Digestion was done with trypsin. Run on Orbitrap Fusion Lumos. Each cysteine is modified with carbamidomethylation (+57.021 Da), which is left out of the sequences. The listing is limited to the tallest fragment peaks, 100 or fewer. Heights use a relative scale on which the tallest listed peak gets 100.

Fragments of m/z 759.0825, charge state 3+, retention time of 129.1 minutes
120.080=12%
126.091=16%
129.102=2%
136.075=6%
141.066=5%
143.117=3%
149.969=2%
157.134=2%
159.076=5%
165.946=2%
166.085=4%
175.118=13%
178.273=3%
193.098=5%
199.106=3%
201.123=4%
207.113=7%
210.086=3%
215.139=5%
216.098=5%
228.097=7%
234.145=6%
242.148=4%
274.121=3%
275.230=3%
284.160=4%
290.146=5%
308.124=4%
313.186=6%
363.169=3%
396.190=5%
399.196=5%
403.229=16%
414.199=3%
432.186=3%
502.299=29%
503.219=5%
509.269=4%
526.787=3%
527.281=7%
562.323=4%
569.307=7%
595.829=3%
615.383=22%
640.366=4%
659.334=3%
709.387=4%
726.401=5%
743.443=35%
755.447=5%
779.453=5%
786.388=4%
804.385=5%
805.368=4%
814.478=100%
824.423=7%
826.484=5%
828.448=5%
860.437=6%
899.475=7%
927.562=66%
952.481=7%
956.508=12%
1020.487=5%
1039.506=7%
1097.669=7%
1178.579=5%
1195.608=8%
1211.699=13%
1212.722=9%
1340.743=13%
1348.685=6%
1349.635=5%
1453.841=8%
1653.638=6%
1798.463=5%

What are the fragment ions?
175.12 (y1 +R), 290.15 (y2 +D), 403.23 (y3 +I), 502.30 (y4 +V), 615.38 (y5 +L), 743.44 (y6 +Q), 814.48 (y7 +A), 927.56 (y8 +L), 1097.67 (y9 +K[Acetyl]), 1211.70 (y10 +N), 1340.74 (y11 +E), 1453.84 (y12 +L), 159.08 (b2 +GT), 1178.58 (b12), 1348.69 (b13 +K[Acetyl]), 141.07 (b2-H2O), 228.10 (b3-H2O), 432.19 (b5-H2O), 503.22 (b6-H2O), 804.39 (b9-H2O), 215.14 (int. TL), 216.10 (int. GAS), 242.15 (int. QL), 313.19 (int. LAQ), 363.17 (int. SFGA), 396.19 (int. ENK[Acetyl]-H2O), 414.20 (int. ENK[Acetyl]), 527.28 (int. LENK[Acetyl]), 120.08 (imm F), 126.09 (imm K(ac)-NH3), 143.12 (imm K(ac))

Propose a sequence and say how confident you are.
GTSFGASTLLENK[Acetyl]LAQLVIDR (90%)

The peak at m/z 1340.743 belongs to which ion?
The signal at m/z 1340.743 corresponds to y11, namely the last 11 residues (ENKLAQLVIDR), charge 1+.

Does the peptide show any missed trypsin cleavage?
None.

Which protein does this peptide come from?
Glutamate-1-semialdehyde 2,1-aminomutase 1 (hemL1, P0C1P8), residues 84 to 104 (shared; other genes: 1).